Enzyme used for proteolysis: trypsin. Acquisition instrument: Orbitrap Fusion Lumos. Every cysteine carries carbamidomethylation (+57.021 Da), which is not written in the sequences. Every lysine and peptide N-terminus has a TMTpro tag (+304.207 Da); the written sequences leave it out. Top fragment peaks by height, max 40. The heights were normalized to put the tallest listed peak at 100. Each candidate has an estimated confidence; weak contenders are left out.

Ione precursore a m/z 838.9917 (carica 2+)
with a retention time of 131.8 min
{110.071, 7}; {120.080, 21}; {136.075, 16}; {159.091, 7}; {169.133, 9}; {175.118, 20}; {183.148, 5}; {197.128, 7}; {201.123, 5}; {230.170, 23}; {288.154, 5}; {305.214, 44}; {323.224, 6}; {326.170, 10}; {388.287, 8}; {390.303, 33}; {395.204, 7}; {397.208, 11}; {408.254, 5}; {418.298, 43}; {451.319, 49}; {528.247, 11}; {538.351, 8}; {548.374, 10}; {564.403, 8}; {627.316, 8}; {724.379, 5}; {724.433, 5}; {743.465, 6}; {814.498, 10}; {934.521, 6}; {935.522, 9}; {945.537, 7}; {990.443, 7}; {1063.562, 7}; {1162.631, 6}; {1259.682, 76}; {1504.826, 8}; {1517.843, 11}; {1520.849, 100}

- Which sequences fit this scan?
  LPVEAMVTILMR - 99%

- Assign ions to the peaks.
  y_1+ 175.118 | y_8+ 934.521 | y_9+ 1063.562 | y_10+ 1162.631 | y_11+ 1259.682 | b_1+ 418.298 | b_4+ 743.465 | b_5+ 814.498 | b_6+ 945.537 | a_1+ 390.303 | internal PVE 326.170 | internal PVEA 397.208 | internal PVEAM 528.247 | internal PVEAMV 627.316 | intact tag 305.214

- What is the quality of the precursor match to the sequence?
  Calculated m/z: 838.9918; error: -0.1 ppm.